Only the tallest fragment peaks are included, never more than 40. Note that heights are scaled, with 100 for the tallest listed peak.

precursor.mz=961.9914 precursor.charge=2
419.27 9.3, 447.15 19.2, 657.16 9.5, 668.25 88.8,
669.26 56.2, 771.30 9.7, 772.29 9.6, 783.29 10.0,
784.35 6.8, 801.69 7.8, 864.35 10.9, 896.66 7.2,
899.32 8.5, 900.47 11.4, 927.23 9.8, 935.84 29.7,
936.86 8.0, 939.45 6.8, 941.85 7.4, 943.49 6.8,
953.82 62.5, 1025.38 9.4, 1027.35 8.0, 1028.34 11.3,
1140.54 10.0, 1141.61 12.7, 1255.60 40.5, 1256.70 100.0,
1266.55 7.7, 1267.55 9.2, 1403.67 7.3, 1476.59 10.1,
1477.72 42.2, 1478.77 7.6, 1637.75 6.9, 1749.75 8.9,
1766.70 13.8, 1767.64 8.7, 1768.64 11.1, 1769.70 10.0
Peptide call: [TMT6plex]-GC[Carbamidomethyl]PLNQQIDFQAFR 99%
Error: +0.6 ppm
Explained intensity: 40%
Cleavages seen: 7 of 13
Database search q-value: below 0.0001
Protein match: Repulsive guidance molecule A (Rgma, Q6PCX7)
Species: Mus musculus
Order not shown by the fragments: G1-C2, P3-L4, F10-R14
Peaks accounted for: 668.25 y5, 783.29 y6, 1266.55 y10, 1476.59 y12, 447.15 b2, 657.16 b4, 771.30 b5, 899.32 b6, 1027.35 b7, 1140.54 b8, 1255.60 b9, 419.27 a2, 953.82 prec-17^2

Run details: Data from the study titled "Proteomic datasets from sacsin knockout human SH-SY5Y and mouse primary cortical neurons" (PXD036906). This one is from Mus musculus. Digestion: trypsin. Ions fragmented via CID. Fragments were measured at unit resolution, so match them within 0.5 m/z.